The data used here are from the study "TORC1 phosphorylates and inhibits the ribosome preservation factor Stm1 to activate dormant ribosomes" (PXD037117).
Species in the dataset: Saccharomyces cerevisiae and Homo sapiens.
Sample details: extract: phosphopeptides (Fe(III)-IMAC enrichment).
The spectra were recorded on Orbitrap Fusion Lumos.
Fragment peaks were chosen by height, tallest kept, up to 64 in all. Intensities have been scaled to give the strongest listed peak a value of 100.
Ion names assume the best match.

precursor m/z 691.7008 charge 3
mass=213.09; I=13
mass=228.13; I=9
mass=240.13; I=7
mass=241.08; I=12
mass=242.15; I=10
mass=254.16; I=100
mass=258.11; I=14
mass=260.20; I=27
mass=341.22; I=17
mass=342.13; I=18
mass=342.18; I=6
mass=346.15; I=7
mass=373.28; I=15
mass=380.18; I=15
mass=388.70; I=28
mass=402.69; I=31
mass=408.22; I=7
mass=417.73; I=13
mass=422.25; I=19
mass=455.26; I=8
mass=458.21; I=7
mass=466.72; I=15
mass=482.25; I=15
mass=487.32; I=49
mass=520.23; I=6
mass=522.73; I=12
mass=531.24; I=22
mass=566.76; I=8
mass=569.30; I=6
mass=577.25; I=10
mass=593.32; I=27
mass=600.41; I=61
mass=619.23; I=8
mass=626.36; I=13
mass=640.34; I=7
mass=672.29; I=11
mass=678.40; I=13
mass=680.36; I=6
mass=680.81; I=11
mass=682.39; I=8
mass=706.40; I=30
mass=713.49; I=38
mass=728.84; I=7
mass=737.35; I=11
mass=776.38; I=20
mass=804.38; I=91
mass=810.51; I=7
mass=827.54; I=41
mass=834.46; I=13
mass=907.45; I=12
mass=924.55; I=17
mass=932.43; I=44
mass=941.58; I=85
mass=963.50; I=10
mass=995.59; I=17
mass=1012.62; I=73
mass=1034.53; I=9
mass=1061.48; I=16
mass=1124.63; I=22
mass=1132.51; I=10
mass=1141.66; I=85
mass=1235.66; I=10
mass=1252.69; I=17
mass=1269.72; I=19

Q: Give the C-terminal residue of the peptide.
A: Lysine, i.e. K.

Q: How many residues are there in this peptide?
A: The peptide is 18 residues long.

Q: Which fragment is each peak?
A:
m/z 260.20: y2
m/z 373.28: y3
m/z 487.32: y4
m/z 600.41: y5
m/z 713.49: y6
m/z 827.54: y7
m/z 941.58: y8
m/z 1012.62: y9
m/z 1141.66: y10
m/z 1269.72: y11
m/z 254.16: b2
m/z 520.23: b4
m/z 577.25: b5
m/z 346.15: b6(2+)
m/z 804.38: b7
m/z 402.69: b7(2+)
m/z 932.43: b8
m/z 466.72: b8(2+)
m/z 1061.48: b9
m/z 531.24: b9(2+)
m/z 1132.51: b10
m/z 566.76: b10(2+)
m/z 680.81: b12(2+)
m/z 737.35: b13(2+)
m/z 907.45: b16(2+)
m/z 810.51: y7-17
m/z 924.55: y8-17
m/z 995.59: y9-17
m/z 1124.63: y10-17
m/z 1252.69: y11-17
m/z 626.36: y11-18(2+)
m/z 422.25: b4-98
m/z 593.32: b6-98
m/z 706.40: b7-98
m/z 834.46: b8-98
m/z 417.73: b8-98(2+)
m/z 458.21: b8-17(2+)
m/z 963.50: b9-98
m/z 482.25: b9-98(2+)
m/z 522.73: b9-17(2+)
m/z 1034.53: b10-98
m/z 672.29: b12-17(2+)
m/z 728.84: b13-17(2+)
m/z 776.38: a7
m/z 228.13: internal NI
m/z 242.15: internal IQ
m/z 258.11: internal QE
m/z 341.22: internal NLL
m/z 342.18: internal NNL
m/z 455.26: internal NNLL

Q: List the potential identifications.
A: {"RPS(+79.97)VGNIQEANNLLNIIK": 0.99}

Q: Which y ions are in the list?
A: y2, y3, y4, y5, y6, y7, y8, y9, y10 and y11.

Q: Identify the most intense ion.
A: The ion at m/z 254.16 is b2, corresponding to the first 2 residues (RP), charge 1+.